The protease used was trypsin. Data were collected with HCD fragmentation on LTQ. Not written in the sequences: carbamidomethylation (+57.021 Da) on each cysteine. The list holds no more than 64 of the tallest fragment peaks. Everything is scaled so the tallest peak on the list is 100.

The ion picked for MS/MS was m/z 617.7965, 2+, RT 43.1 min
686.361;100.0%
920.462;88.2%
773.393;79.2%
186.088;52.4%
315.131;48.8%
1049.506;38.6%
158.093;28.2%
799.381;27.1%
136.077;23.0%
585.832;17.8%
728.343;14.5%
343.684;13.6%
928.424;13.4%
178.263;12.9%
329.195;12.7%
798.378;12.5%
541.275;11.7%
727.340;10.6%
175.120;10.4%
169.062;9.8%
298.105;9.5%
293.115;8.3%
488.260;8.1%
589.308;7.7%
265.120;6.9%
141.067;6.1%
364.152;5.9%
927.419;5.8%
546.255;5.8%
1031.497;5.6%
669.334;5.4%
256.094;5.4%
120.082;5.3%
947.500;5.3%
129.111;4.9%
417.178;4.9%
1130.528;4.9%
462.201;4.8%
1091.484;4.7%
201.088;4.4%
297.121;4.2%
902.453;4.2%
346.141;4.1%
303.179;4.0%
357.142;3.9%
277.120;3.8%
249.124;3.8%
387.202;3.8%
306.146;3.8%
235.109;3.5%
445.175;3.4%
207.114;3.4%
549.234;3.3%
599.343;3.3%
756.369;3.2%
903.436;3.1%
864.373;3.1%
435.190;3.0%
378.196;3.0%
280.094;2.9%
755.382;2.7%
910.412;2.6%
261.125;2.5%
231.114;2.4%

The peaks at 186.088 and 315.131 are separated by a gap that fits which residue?
Difference 129.043, in line with glutamate (E) (residue mass 129.043).

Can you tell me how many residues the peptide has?
Residue count: 11.

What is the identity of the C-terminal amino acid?
Arginine (R)

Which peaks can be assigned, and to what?
175.120 y1 | 303.179 y2 | 488.260 y4 | 589.308 y5 | 686.361 y6 | 343.684 y6++ | 773.393 y7 | 387.202 y7++ | 920.462 y8 | 1049.506 y9 | 186.088 b2 | 315.131 b3 | 462.201 b4 | 549.234 b5 | 669.334 y6-NH3 | 755.382 y7-H2O | 756.369 y7-NH3 | 378.196 y7-H2O++ | 902.453 y8-H2O | 903.436 y8-NH3 | 1031.497 y9-H2O | 169.062 b2-NH3 | 297.121 b3-H2O | 298.105 b3-NH3 | 445.175 b4-NH3 | 158.093 a2 | 201.088 internal AE | 207.114 internal FS-CO | 235.109 internal FS | 249.124 internal EF-CO | 277.120 internal EF | 346.141 internal EFS-H2O | 364.152 internal EFS | 435.190 internal AEFS | 120.082 imm F

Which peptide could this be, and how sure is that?
NAEFSPTGQQR
Confidence in the match: 99%
Not ruled out: nothing close